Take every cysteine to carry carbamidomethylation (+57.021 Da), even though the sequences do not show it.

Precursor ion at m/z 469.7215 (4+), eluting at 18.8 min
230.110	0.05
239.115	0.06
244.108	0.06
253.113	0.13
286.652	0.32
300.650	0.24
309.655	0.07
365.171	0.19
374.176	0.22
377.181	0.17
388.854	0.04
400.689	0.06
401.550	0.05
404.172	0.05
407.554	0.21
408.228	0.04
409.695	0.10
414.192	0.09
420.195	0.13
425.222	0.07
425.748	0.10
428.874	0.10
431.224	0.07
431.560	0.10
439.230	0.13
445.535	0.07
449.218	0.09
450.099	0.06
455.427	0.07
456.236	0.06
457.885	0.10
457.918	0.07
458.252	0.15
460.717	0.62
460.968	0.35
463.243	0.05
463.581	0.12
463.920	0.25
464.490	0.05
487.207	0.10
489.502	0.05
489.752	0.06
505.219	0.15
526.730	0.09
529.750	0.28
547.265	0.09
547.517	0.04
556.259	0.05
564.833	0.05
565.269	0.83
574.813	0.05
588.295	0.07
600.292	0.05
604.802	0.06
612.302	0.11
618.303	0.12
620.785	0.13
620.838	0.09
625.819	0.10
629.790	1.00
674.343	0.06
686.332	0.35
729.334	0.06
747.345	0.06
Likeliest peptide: RGM(+15.99)GSLEAM(+15.99)AKGSETRY
Match confidence: 90%
Modifications: oxidation on M3 and oxidation on M9; Formula: C75H126N24O28S2; Monoisotopic mass: 1874.8615 Da; Precursor mass error: -2.4 ppm; Share of listed intensity explained: 53%; Backbone bonds with an ion: 7 of 16; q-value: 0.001; Protein: Inosine-5'-monophosphate dehydrogenase (CHLRE_14g614300v5, A8JAP7); Residues: 407-423; Observed mass: 1874.857 Da; Residues whose order the peaks leave open: R1-S5, A10-K11, G12-E14, T15-Y17
Ions assigned: 244.11 -> b5-H2O++; 253.11 -> b5++; 300.65 -> b6-H2O++; 309.66 -> b6++; 365.17 -> b7-H2O++; 374.18 -> b7++; 377.18 -> y10+++; 388.85 -> b11+++; 400.69 -> b8-H2O++; 409.70 -> b8++; 420.20 -> y11+++; 439.23 -> y3; 456.24 -> y8++; 487.21 -> b5-H2O; 505.22 -> b5; 529.75 -> y9++; 556.26 -> y10-H2O++; 565.27 -> y10++; 600.29 -> b6-H2O; 618.30 -> b6; 620.79 -> y11-H2O++; 629.79 -> y11++; 686.33 -> y12++; 729.33 -> b7-H2O; 747.35 -> b7

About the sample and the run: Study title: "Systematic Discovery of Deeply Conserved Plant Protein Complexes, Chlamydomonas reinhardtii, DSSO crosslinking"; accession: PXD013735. Organism(s): Chlamydomonas reinhardtii. Sample conditions: run type: fraction series; strain: UTEX 90; material: whole-cell native extract; treatment: DSSO crosslinking (0.5 mM, 1 hour); extract: size exclusion chromatography fraction of native extract; fraction: SEC fraction 15. The protein sample was treated with chymotrypsin for digestion. Spectra from Orbitrap Fusion Lumos, fragmentation method CID.